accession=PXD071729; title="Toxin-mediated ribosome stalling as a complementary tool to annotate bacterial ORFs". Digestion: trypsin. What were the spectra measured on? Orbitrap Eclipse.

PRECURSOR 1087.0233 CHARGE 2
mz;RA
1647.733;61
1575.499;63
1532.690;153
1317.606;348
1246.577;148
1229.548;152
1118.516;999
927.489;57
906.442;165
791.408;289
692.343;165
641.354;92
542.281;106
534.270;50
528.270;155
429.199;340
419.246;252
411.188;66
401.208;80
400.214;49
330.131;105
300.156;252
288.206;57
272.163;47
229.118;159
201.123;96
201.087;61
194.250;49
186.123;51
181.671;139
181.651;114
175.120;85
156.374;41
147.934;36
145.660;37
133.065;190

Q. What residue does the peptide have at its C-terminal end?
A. Arginine (R)

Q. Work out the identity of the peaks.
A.
175.120	y1
201.087	internal-EA
201.123	a2
229.118	b2
272.163	a3
288.206	y2
300.156	b3
330.131	internal-EAE
411.188	b4-H2O
419.246	y3
429.199	b4
528.270	b5
534.270	y4
641.354	b6
692.343	y6
791.408	y7
906.442	y8
927.489	b9
1118.516	y10
1229.548	y11-NH3
1246.577	y11
1317.606	y12
1532.690	y14

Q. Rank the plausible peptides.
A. VEAEVLSQAQPDDVSADMLR
Chance of being right: 99%
Runners-up: none

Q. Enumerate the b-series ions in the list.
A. b2, b3, b4, b5, b6 and b9.